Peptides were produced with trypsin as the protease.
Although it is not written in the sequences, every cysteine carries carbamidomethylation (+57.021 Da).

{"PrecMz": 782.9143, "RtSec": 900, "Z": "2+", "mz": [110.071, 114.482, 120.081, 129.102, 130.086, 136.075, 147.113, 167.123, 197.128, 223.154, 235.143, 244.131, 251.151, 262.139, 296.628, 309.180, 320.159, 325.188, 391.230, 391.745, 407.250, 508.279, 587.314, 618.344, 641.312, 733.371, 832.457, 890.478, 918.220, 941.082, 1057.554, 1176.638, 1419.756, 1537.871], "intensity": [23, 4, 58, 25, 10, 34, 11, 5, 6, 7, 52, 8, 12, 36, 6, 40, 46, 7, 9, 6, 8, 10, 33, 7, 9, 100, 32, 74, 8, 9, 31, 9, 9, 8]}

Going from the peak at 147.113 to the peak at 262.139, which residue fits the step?
Subtraction gives 115.026, which matches the residue mass of aspartate (D) (115.027).

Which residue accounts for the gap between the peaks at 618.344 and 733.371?
Gap 115.027: aspartate (D), residue mass 115.027.

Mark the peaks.
110.071 immonium H, 120.081 immonium F, 129.102 y1-H2O, 130.086 y1-NH3, 147.113 y1, 223.154 a2, 244.131 y2-H2O, 251.151 b2, 262.139 y2, 325.188 int PLN, 407.250 b3, 508.279 y4, 618.344 b5, 733.371 b6, 832.457 y7, 1057.554 b9

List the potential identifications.
#1 HLRPNDPLNFVDK, 99%

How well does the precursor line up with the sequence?
m/z (calc) = 782.9152; error = -1.1 ppm.

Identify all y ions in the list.
y1, y2, y4 and y7.

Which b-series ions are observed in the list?
b2, b3, b5, b6 and b9.